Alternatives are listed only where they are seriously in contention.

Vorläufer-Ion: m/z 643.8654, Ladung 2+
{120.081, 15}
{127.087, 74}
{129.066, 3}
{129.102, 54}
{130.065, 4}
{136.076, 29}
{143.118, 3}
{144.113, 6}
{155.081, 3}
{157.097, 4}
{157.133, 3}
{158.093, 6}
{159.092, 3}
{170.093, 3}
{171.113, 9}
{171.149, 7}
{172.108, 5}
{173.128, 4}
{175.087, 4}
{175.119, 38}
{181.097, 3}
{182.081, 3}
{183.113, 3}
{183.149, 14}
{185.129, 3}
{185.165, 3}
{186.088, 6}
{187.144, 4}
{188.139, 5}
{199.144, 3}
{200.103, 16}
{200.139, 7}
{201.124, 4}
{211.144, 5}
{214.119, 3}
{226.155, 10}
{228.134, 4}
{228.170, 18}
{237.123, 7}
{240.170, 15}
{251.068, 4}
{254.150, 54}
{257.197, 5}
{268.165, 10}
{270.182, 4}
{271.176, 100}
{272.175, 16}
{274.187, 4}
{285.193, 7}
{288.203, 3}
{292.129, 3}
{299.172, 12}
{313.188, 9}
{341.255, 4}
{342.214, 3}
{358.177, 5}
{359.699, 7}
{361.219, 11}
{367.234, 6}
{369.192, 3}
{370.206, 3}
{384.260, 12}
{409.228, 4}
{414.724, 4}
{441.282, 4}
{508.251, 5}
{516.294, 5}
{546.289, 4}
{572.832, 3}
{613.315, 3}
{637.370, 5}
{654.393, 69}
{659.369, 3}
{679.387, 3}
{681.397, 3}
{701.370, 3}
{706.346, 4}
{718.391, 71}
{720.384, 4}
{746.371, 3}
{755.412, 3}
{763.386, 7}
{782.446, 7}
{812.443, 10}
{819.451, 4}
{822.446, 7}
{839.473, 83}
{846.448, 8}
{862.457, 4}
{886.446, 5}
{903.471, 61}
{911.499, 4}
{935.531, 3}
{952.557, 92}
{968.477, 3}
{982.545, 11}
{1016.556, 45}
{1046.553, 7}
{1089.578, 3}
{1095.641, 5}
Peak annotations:
y1 +R: 175.119
y2 +V: 274.187
y3 +S: 361.219
y4 +M(ox): 508.251
y6 +PL: 718.391
y6^2: 359.699
y7 +Q: 846.448
y8 +G: 903.471
y9 +I: 1016.556
b2 +VK(carb): 271.176
b3 +I: 384.260
b4 +G: 441.282
y1-NH3: 158.093
y6-CH4SO: 654.393
y6-NH3: 701.370
y7-CH4SO: 782.446
y7-H2O^2: 414.724
y8-CH4SO: 839.473
y8-NH3: 886.446
y9-CH4SO: 952.557
b2-NH3: 254.150
b3-NH3: 367.234
internal IGQ: 299.172
internal K(carb)IG: 342.214
internal PLM(ox): 358.177
Leading candidate: VK(carb)IGQPLM(ox)SVR, probability 0.60 / (carb)-VKIGQPLM(ox)SVR, probability 0.30
These differ only in where the modification sits.
Neutral mass: 1285.716 Da

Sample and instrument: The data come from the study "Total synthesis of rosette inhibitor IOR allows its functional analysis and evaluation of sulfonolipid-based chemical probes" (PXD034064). The proteins underwent trypsin digestion.